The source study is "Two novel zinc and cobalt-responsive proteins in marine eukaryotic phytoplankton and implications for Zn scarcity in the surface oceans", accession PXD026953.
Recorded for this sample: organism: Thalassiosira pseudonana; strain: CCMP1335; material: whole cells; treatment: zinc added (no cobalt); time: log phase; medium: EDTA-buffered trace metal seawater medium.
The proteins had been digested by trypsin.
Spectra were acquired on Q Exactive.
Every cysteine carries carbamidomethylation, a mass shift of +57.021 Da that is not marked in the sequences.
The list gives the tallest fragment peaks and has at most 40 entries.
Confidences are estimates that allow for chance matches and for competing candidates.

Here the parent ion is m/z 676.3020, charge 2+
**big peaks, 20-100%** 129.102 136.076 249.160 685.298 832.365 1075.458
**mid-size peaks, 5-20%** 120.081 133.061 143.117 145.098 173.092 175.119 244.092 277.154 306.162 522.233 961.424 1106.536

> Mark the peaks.
136.076 imm Y, 249.160 a(2), 1075.458 y(8), 832.365 y(6), 685.298 y(5), 175.119 y(1), 120.081 imm F, 522.233 y(4), 277.154 b(2), 306.162 y(2), 244.092 internal DQ

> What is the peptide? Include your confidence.
LYDQFYSEMR
Confidence: confident, 99%

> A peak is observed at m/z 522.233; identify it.
m/z 522.233, ion y(4), the last 4 residues (SEMR), charge 1+.

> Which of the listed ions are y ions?
y1, y2, y4, y5, y6 and y8.